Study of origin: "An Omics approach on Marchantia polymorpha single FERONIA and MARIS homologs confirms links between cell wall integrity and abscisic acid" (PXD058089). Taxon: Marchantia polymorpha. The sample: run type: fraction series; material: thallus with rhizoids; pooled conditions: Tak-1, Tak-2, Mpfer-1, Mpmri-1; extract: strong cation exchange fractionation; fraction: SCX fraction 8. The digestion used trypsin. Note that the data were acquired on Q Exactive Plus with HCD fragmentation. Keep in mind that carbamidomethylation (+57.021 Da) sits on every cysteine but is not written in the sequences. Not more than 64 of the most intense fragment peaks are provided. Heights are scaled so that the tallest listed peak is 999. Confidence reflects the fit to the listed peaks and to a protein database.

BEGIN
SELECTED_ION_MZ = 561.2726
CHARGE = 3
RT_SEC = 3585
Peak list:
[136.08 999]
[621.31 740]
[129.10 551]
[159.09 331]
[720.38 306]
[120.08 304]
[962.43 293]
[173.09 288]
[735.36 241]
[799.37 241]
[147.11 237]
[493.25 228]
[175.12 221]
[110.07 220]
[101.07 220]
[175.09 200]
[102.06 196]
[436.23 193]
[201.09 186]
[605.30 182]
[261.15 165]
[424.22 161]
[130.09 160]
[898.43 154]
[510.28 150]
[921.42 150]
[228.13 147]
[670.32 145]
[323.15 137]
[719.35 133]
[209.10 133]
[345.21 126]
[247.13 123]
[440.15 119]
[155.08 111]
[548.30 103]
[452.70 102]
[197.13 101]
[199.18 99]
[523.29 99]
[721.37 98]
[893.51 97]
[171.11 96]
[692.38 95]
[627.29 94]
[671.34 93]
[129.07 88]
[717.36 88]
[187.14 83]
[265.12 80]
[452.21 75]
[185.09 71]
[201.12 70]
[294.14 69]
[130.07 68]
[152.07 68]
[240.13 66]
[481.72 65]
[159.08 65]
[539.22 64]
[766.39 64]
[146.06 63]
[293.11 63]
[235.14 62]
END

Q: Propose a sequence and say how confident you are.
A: HANLGQVYEM[Oxidation]VYNK, probability 99%

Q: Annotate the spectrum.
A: 101.07 Imm-Q; 102.06 Imm-E; 110.07 Imm-H; 129.10 y1-18; 130.09 y1-17; 136.08 Imm-Y; 147.11 y1; 171.11 internal LG; 209.10 b2; 228.13 internal NL; 247.13 b5^2+; 261.15 y2; 265.12 internal YE-28; 293.11 internal YE; 323.15 b3; 424.22 y3; 436.23 b4; 440.15 internal YEM[Oxidation]; 481.72 y7^2+; 493.25 b5; 523.29 y4; 539.22 internal VYEM[Oxidation]; 621.31 b6; 670.32 y5; 692.38 a7; 720.38 b7; 799.37 y6; 898.43 y7-64; 962.43 y7

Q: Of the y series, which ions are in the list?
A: y1, y2, y3, y4, y5, y6 and y7.

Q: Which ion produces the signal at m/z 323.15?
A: The identity of the m/z 323.15 peak is b3: the first 3 residues (HAN), charge 1+.

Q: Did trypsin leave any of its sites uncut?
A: No.